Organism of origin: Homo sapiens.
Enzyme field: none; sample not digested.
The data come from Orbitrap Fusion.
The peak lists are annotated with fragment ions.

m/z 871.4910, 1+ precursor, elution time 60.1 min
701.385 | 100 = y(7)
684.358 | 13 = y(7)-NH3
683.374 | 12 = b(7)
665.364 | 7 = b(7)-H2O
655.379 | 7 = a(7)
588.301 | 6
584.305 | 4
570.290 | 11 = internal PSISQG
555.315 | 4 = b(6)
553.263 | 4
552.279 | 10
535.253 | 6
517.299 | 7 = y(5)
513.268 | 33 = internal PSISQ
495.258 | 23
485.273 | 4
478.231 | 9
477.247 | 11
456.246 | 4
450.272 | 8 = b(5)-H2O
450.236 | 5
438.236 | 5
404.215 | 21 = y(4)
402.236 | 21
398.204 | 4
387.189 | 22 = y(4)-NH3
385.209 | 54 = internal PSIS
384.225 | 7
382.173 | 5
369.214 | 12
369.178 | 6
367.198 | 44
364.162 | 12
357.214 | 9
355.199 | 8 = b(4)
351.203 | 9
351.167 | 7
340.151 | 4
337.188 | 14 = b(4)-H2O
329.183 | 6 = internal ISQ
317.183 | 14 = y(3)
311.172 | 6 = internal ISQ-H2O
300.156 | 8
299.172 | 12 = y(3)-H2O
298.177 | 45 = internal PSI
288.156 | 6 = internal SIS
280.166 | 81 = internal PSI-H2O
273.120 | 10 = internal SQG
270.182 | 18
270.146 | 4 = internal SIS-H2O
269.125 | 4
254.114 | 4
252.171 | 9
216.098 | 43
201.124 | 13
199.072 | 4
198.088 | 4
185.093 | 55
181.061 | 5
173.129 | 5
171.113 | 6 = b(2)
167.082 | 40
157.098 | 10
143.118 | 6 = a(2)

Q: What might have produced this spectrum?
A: AVPSISQGL
Conf.: very strong, 99%